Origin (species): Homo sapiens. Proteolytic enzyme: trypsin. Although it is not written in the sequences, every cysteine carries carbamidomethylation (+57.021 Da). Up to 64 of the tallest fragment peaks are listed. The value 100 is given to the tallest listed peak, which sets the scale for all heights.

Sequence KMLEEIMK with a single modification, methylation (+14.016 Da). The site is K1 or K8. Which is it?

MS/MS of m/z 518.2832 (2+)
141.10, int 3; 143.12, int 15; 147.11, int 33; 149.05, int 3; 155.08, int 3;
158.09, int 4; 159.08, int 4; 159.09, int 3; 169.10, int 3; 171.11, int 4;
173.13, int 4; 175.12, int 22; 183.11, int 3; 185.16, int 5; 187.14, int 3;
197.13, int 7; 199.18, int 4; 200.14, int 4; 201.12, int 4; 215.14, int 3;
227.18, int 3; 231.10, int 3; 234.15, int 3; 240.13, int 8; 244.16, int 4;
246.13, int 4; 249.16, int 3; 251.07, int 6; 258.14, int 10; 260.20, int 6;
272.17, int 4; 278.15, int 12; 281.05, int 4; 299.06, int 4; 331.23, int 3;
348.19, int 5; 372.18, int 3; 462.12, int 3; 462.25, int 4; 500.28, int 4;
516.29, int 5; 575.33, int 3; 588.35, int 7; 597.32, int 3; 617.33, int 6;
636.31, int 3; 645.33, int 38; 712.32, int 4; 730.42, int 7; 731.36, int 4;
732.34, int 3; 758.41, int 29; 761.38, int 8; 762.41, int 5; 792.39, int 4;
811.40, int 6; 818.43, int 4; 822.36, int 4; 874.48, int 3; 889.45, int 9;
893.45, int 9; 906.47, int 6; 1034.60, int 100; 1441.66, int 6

Ion evidence (y1+ at 147.11, y2+ at 278.15 and y7+ at 893.45) fits K1, not K8. The answer is K1, corresponding to K[Methyl]MLEEIMK.

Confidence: 90%
Labelled peaks:
- 147.11: y1+ +K
- 278.15: y2+ +M
- 762.41: y6+
- 893.45: y7+ +M
- 516.29: b4+
- 645.33: b5+ +E
- 758.41: b6+ +I
- 889.45: b7+ +M
- 617.33: a5+
- 730.42: a6+
- 372.18: int. LEE